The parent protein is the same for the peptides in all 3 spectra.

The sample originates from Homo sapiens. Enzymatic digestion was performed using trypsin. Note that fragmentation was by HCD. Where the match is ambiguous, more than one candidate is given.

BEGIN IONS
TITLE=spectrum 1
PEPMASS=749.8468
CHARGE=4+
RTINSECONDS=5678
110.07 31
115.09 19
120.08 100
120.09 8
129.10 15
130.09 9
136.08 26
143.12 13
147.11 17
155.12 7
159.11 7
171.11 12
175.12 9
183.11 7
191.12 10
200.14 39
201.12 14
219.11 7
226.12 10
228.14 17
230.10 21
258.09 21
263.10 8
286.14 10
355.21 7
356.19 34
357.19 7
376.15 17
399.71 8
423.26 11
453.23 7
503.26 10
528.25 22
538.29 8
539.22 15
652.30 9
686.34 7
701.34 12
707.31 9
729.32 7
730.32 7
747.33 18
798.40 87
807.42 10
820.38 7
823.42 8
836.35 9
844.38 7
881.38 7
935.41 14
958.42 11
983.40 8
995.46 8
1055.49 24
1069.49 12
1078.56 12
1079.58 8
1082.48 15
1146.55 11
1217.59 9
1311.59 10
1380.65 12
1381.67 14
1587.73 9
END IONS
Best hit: NLQFEDIFDIEDHPEVPC[Carbamidomethyl]PYDYIK [almost certain]
Annotation:
120.08: imm. F
798.40: y6
200.14: a2
356.19: b3
110.07: imm. H
136.08: imm. Y
1055.49: y8
528.25: y8^2
258.09: internal PC[Carbamidomethyl]
230.10: internal PC[Carbamidomethyl]-28
747.33: b6
147.11: y1
228.14: b2
376.15: internal PYD
129.10: y1-18
539.22: internal PYDY
701.34: y5
1380.65: y11
423.26: y3
958.42: y7
503.26: b4
1217.59: b10-18
652.30: internal PYDYI
130.09: y1-17
263.10: internal FD
399.71: y6^2
995.46: y16^2
538.29: y4
881.38: y14^2
729.32: b6-18

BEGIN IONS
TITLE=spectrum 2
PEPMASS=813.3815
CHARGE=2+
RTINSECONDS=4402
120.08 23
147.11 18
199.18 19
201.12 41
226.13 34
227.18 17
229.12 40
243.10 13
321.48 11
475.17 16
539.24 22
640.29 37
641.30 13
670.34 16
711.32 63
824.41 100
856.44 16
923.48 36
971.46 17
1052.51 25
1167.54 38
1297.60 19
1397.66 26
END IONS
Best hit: VETEDQ[Deamidated]VLATFC[Carbamidomethyl]GR [almost certain]
Annotation:
824.41: y7
711.32: y6
201.12: a2
229.12: b2
1167.54: y10
640.29: y5
923.48: y8
1397.66: y12
1052.51: y9
120.08: imm. F
539.24: y4
475.17: internal ETED

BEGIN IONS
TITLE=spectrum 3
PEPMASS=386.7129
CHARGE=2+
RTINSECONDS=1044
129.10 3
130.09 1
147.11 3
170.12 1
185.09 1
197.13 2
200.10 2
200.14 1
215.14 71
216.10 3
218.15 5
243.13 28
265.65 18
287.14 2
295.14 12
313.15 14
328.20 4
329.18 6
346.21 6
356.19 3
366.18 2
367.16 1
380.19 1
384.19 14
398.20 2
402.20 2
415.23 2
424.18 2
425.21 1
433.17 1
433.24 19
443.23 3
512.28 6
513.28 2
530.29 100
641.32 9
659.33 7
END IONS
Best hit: IEPSQAK [almost certain]
Annotation:
530.29: y5
215.14: a2
243.13: b2
433.24: y4
265.65: y5^2
313.15: internal PSQ
384.19: internal PSQA
295.14: internal PSQ-18
641.32: y6-18
659.33: y6
512.28: y5-18
346.21: y3
329.18: y3-17
218.15: y2
328.20: y3-18
129.10: y1-18
147.11: y1
216.10: internal SQ
287.14: internal SQA
415.23: y4-18
200.10: internal QA
185.09: internal PS
130.09: y1-17
200.14: y2-18

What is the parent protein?
Mannan-binding lectin serine protease 1 (MASP1, P48740).

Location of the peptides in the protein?
VETEDQVLATFCGR (80-93), NLQFEDIFDIEDHPEVPCPYDYIK (225-248), IEPSQAK (312-318).

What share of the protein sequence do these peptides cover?
Sequence coverage: 45/699 residues, 6%.